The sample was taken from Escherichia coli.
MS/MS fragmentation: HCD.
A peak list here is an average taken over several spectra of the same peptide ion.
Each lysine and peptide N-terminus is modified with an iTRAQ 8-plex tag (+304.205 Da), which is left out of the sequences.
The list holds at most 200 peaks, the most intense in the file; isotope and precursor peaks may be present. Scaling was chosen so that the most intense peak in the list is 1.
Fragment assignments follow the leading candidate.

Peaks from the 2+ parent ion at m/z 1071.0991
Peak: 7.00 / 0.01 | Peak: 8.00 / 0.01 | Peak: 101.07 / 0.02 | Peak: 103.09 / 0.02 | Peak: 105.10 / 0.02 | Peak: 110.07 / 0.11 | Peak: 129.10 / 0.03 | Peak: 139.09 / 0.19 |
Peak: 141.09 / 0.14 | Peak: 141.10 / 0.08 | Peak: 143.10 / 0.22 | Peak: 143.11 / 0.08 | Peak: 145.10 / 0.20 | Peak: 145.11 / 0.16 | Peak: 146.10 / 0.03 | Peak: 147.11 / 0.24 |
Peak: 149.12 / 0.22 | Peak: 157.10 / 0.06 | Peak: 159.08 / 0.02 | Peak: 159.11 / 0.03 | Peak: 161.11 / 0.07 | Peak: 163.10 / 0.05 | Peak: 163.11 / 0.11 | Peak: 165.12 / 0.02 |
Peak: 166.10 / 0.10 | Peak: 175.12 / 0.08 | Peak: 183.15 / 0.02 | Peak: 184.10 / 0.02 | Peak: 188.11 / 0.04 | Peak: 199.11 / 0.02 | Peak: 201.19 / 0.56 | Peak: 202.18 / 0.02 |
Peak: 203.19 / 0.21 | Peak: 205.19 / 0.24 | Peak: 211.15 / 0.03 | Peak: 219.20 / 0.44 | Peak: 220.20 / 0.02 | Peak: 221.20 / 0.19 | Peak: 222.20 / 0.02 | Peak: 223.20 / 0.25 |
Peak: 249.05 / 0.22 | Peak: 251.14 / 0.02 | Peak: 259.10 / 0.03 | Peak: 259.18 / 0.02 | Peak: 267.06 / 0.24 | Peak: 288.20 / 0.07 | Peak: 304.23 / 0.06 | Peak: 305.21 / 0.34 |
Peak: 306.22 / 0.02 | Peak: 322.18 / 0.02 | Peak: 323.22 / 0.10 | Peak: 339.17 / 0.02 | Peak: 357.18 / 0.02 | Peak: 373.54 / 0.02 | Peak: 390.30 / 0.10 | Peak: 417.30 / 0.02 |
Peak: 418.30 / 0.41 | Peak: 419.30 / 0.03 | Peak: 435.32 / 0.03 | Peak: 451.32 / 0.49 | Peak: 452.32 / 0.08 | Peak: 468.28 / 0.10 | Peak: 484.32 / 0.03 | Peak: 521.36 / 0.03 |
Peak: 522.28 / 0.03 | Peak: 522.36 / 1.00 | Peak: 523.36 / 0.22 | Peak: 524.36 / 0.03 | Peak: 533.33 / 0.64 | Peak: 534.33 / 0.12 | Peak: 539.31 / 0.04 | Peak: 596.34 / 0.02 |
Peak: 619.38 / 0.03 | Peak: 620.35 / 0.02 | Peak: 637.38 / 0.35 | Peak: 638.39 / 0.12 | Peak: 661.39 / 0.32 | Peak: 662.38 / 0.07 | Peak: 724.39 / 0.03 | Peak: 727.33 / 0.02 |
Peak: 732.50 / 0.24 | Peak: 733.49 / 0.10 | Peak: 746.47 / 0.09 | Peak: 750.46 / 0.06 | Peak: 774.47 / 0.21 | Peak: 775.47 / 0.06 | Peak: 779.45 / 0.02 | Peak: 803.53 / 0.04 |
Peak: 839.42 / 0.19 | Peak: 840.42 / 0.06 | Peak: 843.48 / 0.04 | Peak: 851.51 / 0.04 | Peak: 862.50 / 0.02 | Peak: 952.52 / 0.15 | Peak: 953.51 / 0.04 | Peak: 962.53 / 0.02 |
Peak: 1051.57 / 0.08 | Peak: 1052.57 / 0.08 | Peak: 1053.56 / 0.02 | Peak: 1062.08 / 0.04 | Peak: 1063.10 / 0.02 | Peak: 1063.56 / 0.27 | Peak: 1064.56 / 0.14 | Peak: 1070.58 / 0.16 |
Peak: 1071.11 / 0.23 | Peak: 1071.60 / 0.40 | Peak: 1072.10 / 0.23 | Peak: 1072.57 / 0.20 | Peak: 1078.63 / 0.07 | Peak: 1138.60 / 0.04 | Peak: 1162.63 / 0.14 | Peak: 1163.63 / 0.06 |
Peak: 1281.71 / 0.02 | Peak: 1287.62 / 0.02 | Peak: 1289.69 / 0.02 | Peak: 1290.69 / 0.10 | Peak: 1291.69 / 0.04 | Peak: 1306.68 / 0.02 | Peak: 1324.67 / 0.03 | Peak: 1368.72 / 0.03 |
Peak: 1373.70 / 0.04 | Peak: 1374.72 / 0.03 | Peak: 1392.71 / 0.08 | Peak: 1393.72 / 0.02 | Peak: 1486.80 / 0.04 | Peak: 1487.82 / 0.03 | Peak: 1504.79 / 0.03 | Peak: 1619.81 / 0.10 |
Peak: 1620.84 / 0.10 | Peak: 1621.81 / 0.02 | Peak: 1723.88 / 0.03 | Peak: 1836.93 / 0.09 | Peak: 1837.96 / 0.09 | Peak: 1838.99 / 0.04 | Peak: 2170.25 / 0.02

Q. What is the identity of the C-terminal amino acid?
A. Lysine, K.

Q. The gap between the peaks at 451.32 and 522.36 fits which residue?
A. The gap comes to 71.04. The residue that fits is alanine (A), residue mass 71.04.

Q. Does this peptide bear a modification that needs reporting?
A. Yes. To be listed: deamidation on N12.

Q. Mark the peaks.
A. 451.32 is y1 | 522.36 is y2 | 637.38 is y3 | 750.46 is y4 | 851.51 is y5 | 1078.63 is y7 | 418.30 is b1 | 533.33 is b2 | 661.39 is b3 | 774.47 is b4 | 1063.56 is b7 | 1162.63 is b8 | 1290.69 is b9 | 619.38 is y3-H2O | 620.35 is y3-NH3 | 843.48 is b5-H2O | 1486.80 is b11-H2O | 390.30 is a1 | 746.47 is a4 | 1071.11 is p 2+ | 357.18 is internal DQL | 101.07 is imm Q | 305.21 is tag ion | 306.22 is tag ion isotope | 419.30 is b1 isotope | 452.32 is y1 isotope | 523.36 is y2 isotope | 524.36 is y2 2nd isotope | 534.33 is b2 isotope | 638.39 is y3 isotope | 662.38 is b3 isotope | 775.47 is b4 isotope | 1064.56 is b7 isotope | 1071.60 is p 2+ isotope | 1072.10 is p 2+ 2nd isotope | 1163.63 is b8 isotope | 1291.69 is b9 isotope | 1487.82 is b11-H2O isotope

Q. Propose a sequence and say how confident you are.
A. IDQLSSDVQTLN(deam)AK [99%]

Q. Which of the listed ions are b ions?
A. b1, b2, b3, b4, b7, b8 and b9.

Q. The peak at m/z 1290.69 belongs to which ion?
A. The ion at m/z 1290.69 is b9, corresponding to the first 9 residues (IDQLSSDVQ), charge 1+.

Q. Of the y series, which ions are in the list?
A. y1, y2, y3, y4, y5 and y7.